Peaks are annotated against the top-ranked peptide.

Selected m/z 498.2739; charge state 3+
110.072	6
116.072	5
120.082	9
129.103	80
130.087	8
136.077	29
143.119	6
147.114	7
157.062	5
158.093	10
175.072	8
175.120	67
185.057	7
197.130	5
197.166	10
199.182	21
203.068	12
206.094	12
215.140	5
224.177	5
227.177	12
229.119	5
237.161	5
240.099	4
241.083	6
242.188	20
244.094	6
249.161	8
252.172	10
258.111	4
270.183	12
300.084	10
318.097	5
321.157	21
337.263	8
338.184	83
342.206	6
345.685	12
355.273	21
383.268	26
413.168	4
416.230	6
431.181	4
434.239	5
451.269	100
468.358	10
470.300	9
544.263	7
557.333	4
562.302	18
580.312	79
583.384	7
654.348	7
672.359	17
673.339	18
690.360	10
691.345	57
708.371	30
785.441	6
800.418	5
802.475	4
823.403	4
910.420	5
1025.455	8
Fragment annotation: {"175.120": "y1+", "338.184": "y2+", "451.269": "y3+", "580.312": "y4+", "708.371": "y5+", "823.403": "y6+", "1025.455": "y8+", "690.360": "y11++", "242.188": "b2+", "355.273": "b3+", "468.358": "b4+", "583.384": "b5+", "785.441": "b7+", "158.093": "y1-NH3+", "321.157": "y2-NH3+", "434.239": "y3-NH3+", "562.302": "y4-H2O+", "691.345": "y5-NH3+", "345.685": "y5-H2O++", "224.177": "b2-H2O+", "337.263": "b3-H2O+", "175.072": "internal DS-CO", "185.057": "internal DS-H2O", "199.182": "internal LL-CO", "203.068": "internal DS", "227.177": "internal LL", "229.119": "internal LD", "240.099": "internal QE-H2O", "244.094": "internal DQ", "258.111": "internal QE", "300.084": "internal DSD-H2O", "318.097": "internal DSD", "342.206": "internal LLD", "431.181": "internal LDSD", "470.300": "internal KLLD", "136.077": "Y immonium"}
Best match: IKLLDSDQELYR [high]
Molecular formula: C66H109N17O22 | Theoretical neutral mass: 1491.7933 Da | Precursor mass error: +4.4 ppm | Intensity explained: 71% | Backbone bonds with an ion: 11 of 11 | Taxon: Homo sapiens | Residues the ladder does not order: none

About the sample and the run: The sample was obtained from Homo sapiens. The method of fragmentation was HCD.